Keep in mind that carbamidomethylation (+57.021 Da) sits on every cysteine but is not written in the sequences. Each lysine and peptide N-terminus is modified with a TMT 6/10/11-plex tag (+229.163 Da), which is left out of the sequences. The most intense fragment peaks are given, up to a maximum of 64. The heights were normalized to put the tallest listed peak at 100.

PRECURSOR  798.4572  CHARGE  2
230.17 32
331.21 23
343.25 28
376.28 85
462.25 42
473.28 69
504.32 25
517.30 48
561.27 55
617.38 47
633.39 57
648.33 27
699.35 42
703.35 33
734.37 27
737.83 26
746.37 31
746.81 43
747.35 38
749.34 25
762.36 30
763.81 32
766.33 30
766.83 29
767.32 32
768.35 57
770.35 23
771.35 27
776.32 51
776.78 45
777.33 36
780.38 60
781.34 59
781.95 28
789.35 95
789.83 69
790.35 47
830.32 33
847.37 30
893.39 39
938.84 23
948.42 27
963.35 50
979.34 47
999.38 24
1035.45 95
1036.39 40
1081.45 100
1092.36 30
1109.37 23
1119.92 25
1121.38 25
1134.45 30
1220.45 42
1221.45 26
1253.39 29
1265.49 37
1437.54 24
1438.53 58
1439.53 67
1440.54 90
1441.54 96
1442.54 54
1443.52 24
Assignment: TMVSTTELQK
Probability correct: 99%
Modifications: only the fixed ones | Formula: C63[13C]8H124N14[15N]2O22S | Share of listed intensity explained: 29% | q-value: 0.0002 | Order taken from the database: none
Explained peaks: {"1035.45": "y7", "789.35": "prec-H2O++", "376.28": "y1", "633.39": "y9++", "561.27": "b3", "617.38": "y3", "979.34": "b7", "462.25": "b2", "1036.39": "y7 13C", "1265.49": "y9", "746.37": "y4", "847.37": "y5", "948.42": "y6", "648.33": "b4", "504.32": "y2", "749.34": "b5", "331.21": "b1"}

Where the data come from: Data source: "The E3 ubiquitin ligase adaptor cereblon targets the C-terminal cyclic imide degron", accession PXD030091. The study covers Homo sapiens and Bos taurus. Sample details: strain: MM.1S; material: cells. The proteins underwent trypsin digestion. Measured on Orbitrap Fusion Lumos (CID). The fragment scans are low resolution (about ±0.5 m/z).